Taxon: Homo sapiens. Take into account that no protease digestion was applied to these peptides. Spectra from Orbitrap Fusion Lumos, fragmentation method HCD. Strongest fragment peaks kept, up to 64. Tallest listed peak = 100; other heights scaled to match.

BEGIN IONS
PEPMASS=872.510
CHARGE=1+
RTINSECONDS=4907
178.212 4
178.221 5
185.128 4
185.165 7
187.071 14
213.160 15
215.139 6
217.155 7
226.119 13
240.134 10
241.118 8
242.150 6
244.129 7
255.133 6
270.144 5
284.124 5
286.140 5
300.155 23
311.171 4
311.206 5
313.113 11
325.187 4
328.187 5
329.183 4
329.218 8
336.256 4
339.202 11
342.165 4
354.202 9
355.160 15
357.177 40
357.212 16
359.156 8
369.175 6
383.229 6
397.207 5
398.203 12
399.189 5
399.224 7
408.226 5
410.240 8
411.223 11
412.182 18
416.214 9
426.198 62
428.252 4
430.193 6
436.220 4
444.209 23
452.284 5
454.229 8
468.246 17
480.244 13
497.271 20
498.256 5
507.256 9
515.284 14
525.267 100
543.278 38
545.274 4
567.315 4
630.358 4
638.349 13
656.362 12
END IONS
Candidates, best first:
  DALGSVIVV	secure, 99%
Formula: C39H69N9O13
Explained intensity: 57%
Cleavages seen: 6 of 8
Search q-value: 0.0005
Organism: Homo sapiens
Stretches of unproven order: D1-A2
Peaks accounted for: AL internal = 185.13, VI-CO internal = 185.17, b2 = 187.07, VI internal = 213.16, y2 = 217.16, GSV-H2O internal = 226.12, ALG internal = 242.15, GSV internal = 244.13, b3 = 300.16, a4 = 329.18, b4 = 357.18, LGSV internal = 357.21, a5 = 416.21, b5-H2O = 426.20, b5 = 444.21, a6 = 515.28, b6-H2O = 525.27, b6 = 543.28, b7-H2O = 638.35, b7 = 656.36